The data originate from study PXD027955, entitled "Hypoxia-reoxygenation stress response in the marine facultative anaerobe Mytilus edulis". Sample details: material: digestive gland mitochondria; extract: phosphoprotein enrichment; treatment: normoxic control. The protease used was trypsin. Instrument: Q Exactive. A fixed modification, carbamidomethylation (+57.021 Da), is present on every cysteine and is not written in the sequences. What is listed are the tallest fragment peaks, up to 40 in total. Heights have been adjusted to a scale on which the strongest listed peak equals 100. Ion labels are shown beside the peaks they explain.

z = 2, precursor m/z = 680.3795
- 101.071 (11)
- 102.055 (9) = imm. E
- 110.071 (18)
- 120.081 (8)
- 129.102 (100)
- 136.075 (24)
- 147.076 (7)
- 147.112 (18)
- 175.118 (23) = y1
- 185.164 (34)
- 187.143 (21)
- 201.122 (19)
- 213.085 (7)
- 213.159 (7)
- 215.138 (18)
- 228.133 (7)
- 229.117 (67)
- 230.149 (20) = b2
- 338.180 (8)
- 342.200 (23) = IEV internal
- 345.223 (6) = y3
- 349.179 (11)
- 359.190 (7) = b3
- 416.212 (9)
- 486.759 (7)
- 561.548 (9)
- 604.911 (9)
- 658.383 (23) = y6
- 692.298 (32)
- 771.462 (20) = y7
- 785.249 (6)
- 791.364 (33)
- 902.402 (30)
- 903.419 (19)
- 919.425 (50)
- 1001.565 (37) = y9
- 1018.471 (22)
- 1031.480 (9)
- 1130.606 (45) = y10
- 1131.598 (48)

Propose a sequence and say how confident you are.
TKETEIAIEVAR
Estimated probability: 99%

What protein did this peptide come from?
Uncharacterized protein (MEDL_49841, A0A8S3TUS9), residues 185 to 196; number of other genes with the same peptide: 1.